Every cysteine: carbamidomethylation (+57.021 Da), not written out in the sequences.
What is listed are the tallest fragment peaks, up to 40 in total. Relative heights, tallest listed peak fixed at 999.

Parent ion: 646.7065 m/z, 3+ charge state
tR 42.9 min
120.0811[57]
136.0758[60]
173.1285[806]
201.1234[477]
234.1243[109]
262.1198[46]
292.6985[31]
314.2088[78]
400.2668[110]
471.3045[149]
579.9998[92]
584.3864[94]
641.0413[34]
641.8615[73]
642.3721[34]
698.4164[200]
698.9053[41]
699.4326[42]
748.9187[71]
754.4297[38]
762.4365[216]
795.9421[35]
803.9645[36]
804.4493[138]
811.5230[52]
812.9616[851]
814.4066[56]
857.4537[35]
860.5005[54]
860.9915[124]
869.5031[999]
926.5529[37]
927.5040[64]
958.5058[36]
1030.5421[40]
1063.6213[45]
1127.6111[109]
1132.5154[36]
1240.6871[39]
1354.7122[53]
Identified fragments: [(400.27, "y3"), (471.30, "y4"), (584.39, "y5"), (292.70, "y5 2+"), (811.52, "y7"), (926.55, "y8"), (641.86, "y11 2+"), (698.42, "y12 2+"), (762.44, "y13 2+"), (812.96, "y14 2+"), (869.50, "y15 2+"), (201.12, "b2"), (314.21, "b3"), (1127.61, "b10"), (1240.69, "b11"), (1354.71, "b12"), (803.96, "y14-H2O 2+"), (804.45, "y14-NH3 2+"), (860.50, "y15-H2O 2+"), (860.99, "y15-NH3 2+"), (173.13, "a2"), (641.04, "parent-NH3 3+")]
Top candidate: SLLTQLRAEDLNIAPRK (99%)
Chemical formula: C84H148N26O26
Calculated monoisotopic mass: 1937.1058 Da
Error: -4.2 ppm
Cleavages seen: 11 of 16
Protein match: 2-aminoethanethiol dioxygenase (ADO, Q96SZ5)
Location: 56-72
Residues whose order the peaks leave open: S1-L2, R7-E9, P15-K17

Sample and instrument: Origin (species): Homo sapiens. The digest was prepared with trypsin. Spectra were acquired by HCD fragmentation.